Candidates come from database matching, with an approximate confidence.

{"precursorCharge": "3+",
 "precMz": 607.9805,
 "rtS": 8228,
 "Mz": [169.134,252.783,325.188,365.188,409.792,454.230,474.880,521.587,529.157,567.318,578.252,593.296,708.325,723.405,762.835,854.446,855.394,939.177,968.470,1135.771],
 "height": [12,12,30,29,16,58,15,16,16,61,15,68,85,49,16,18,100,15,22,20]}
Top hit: PVQELVGMIFDVESMK
Chance of being right: 0.99
Mods: none | Chemical formula: C81H132N18O25S2 | Monoisotopic mass: 1820.9052 Da | Precursor error: +7.9 ppm | Matched intensity: 79% | From protein: Poly [ADP-ribose] polymerase (Parp1, Q921K2) | Protein positions: 668-683 | Species: Mus musculus | Neutral mass: 1820.920 Da
Marked peaks: [(365.188, "y3+"), (593.296, "y5+"), (708.325, "y6+"), (855.394, "y7+"), (968.470, "y8+"), (325.188, "b3+"), (454.230, "b4+"), (567.318, "b5+"), (723.405, "b7+"), (854.446, "b8+"), (169.134, "a2+")]

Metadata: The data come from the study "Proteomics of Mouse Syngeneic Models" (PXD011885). Sample origin: Mus musculus. The proteins had been digested by trypsin. Measured on Q Exactive (HCD).